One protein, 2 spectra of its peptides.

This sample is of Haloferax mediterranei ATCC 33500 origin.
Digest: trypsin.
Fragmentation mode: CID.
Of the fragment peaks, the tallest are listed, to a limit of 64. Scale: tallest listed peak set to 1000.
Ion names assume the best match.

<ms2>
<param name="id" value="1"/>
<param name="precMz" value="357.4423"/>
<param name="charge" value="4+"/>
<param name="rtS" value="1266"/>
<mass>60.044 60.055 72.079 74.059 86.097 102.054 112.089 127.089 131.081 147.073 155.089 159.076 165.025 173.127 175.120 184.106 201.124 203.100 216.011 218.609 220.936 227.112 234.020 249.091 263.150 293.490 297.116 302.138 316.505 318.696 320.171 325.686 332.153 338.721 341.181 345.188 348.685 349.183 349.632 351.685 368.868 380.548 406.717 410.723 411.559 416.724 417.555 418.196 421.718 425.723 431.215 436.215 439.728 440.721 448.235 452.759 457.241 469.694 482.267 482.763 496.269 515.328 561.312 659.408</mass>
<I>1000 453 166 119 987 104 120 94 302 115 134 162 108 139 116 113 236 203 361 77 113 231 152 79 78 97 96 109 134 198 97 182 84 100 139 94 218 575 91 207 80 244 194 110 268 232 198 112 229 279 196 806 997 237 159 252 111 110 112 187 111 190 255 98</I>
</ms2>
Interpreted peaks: 60.044: S immonium | 74.059: T immonium | 86.097: L/I immonium | 102.054: E immonium | 131.081: a2 | 159.076: b2 | 175.120: y1 | 218.609: y4²⁺ | 293.490: b8³⁺ | 332.153: y3-NH3 | 349.183: y3 | 380.548: y10³⁺ | 431.215: b8-NH3²⁺ | 436.215: y4 | 439.728: b8²⁺ | 457.241: y12³⁺ | 496.269: b9²⁺ | 561.312: y10-H2O²⁺
Matches:
* GTEHIRPSLSSSR (prob. 99%)

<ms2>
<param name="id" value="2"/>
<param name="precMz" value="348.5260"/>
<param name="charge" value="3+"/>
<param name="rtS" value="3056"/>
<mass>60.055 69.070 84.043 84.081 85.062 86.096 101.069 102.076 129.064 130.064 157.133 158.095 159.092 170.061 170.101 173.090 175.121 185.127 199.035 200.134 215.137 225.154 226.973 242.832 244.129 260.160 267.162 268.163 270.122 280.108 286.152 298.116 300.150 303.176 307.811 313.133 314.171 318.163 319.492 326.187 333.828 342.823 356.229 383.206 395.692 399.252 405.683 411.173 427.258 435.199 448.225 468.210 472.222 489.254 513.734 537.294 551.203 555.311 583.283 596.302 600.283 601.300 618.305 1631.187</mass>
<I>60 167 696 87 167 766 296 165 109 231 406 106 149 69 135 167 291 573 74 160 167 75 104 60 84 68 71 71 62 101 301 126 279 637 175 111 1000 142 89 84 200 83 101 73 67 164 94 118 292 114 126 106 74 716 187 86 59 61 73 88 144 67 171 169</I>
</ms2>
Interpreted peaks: 84.043: E-H2O immonium | 86.096: L/I immonium | 101.069: Q immonium | 157.133: a2 | 158.095: y1-NH3 | 159.092: W immonium | 175.121: y1 | 185.127: b2 | 286.152: y2-NH3 | 303.176: y2 | 314.171: b3 | 427.258: b4 | 472.222: y3-NH3 | 489.254: y3 | 537.294: b5-H2O | 555.311: b5 | 600.283: y4-NH3
Matches:
* LAELQWQR (prob. 99%)

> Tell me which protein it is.
Large ribosomal subunit protein eL15 (rpl15A, I3R1Z8).

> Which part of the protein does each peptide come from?
LAELQWQR (21-28), GTEHIRPSLSSSR (180-192).

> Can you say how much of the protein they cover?
In residues: 21 of 196, or 11%.